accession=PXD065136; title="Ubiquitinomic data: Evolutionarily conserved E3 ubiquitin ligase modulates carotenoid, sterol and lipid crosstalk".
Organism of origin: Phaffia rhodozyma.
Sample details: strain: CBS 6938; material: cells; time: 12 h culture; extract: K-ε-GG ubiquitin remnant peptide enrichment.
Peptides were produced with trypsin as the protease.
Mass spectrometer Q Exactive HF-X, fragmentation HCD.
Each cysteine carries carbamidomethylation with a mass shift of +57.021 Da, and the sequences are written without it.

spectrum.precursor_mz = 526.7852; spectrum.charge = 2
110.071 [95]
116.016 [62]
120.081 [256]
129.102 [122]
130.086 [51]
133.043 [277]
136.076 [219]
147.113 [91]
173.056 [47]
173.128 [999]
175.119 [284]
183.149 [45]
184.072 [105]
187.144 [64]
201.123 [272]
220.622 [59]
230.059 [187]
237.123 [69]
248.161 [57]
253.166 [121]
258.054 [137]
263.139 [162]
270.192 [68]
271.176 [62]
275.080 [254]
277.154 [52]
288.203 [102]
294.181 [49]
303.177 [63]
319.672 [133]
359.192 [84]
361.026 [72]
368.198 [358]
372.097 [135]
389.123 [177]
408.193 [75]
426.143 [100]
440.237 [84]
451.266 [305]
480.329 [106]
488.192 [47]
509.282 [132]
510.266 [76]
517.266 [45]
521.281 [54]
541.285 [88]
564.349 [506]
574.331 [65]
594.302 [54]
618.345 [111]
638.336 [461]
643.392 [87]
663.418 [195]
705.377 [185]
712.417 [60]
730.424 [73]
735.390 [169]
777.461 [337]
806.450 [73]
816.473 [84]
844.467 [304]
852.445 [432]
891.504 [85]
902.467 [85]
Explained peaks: y1+ +K at 147.113, y2+ +T at 248.161, y6+ at 618.345, y7+ +S at 705.377, y8+ +F at 852.445, b2+ +TV at 201.123, y1-H2O+ at 129.102, y1-NH3+ at 130.086, y3-H2O+ at 359.192, a2+ at 173.128, imm F at 120.081
Best hit: TVFSGALETK
Estimated confidence: 0.99
Not ruled out: -
Modifications: none | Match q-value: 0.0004 | Source protein: Uncharacterized conserved protein (A0A0F7STM5) | Measured neutral mass: 1051.556 Da | Residues whose order the peaks leave open: T1-V2, G5-E8
Looks chimeric with: CNNVLYIR (2+), giving y1+ at 175.119, b2+ at 275.080, y2+ at 288.203, b3+ at 389.123, y3+ at 451.266, b4+ at 488.192, y4+ at 564.349, y5+ at 663.418, y6+ at 777.461, y7+ at 891.504